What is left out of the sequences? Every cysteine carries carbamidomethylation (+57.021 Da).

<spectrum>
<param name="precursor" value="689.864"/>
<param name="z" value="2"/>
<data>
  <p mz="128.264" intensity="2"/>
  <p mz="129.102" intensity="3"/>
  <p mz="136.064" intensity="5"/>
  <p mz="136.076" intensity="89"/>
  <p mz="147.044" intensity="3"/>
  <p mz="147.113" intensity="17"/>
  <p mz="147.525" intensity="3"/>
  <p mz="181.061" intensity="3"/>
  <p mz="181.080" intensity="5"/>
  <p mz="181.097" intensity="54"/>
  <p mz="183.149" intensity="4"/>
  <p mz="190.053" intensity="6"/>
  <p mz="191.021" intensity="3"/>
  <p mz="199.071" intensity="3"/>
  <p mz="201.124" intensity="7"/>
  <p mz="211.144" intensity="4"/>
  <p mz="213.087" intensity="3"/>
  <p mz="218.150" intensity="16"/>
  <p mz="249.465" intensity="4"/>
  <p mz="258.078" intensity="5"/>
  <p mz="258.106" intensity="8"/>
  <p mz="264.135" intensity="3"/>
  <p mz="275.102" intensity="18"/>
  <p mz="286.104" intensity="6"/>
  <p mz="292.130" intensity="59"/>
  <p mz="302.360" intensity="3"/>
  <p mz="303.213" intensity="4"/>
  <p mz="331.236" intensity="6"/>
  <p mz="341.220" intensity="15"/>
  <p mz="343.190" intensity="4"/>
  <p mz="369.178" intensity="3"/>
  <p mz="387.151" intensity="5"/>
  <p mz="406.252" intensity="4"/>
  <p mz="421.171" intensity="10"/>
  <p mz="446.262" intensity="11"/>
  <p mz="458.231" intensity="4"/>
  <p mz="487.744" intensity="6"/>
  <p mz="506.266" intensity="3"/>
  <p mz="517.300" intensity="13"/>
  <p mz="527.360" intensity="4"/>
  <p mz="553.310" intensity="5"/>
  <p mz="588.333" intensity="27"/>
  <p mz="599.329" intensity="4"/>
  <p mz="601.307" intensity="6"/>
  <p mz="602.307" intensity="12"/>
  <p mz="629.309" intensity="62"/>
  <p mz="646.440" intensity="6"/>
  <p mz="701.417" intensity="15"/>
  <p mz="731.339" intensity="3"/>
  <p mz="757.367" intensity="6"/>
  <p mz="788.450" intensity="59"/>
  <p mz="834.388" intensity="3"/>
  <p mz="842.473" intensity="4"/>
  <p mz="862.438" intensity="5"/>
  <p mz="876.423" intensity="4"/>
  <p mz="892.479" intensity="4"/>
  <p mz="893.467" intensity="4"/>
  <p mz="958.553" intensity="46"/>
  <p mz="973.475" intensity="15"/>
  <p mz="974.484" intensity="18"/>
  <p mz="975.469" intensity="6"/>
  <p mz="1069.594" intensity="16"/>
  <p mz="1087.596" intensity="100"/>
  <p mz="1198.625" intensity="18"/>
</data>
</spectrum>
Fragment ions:
m/z 129.102: y1-H2O
m/z 136.076: immonium Y
m/z 147.113: y1
m/z 201.124: y2-NH3
m/z 218.150: y2
m/z 258.106: QE internal
m/z 264.135: a2
m/z 275.102: b2-NH3
m/z 292.130: b2
m/z 331.236: y3
m/z 421.171: b3
m/z 446.262: y4
m/z 517.300: y5
m/z 588.333: y6
m/z 599.329: y12-H2O 2+
m/z 701.417: y7
m/z 788.450: y8
m/z 862.438: b8
m/z 958.553: y10
m/z 1069.594: y11-H2O
m/z 1087.596: y11
m/z 1198.625: y12-NH3
Putative peptide: YQEGLSLAADIAK (0.99)
PTMs: none | Theoretical neutral mass: 1377.7140 Da | Intensity explained: 63% | Source protein: Gem-associated protein 5-like (LOC113507272, A0A7E5WYK4) | Protein positions: 1191-1203 | Taxon: Trichoplusia ni | Precursor neutral mass: 1377.713 Da | Order not fixed by the main ion series: Y1-Q2, G4-L5

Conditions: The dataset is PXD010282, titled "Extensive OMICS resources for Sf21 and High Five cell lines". The study's record names Spodoptera frugiperda and Trichoplusia ni. The sample: strain: High Five; material: cells; extract: tryptic peptides, high pH reversed-phase prefractionated; method: MaxQuant Andromeda peak list, HCD FTMS. Protease for the digest: trypsin. The software merged each recognised isotope cluster into one peak at charge 1.